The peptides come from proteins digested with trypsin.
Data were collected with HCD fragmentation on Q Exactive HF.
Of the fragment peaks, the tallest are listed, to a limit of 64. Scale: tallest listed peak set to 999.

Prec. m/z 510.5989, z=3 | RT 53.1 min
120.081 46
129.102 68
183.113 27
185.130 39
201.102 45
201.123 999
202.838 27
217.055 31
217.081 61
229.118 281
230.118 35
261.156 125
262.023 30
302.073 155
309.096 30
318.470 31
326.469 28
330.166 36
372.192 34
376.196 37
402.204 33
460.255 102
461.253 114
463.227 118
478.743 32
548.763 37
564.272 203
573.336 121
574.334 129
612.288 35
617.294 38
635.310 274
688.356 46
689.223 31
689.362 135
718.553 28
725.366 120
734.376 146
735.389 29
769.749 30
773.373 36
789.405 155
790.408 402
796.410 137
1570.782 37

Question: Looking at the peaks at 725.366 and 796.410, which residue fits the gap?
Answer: The gap is 71.044, which matches alanine (A), residue mass 71.037.

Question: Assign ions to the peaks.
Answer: 376.20: y3 +NSR; 463.23: y4 +S; 564.27: y5 +T; 635.31: y6 +A; 734.38: y7 +V; 612.29: b6; 725.37: b7 +L; 796.41: b8 +A; 617.29: y6-H2O; 120.08: immonium F

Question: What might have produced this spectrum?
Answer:
- FGHGVNLAVATSNSR (very strong, 99%)

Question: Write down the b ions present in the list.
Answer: b6, b7 and b8.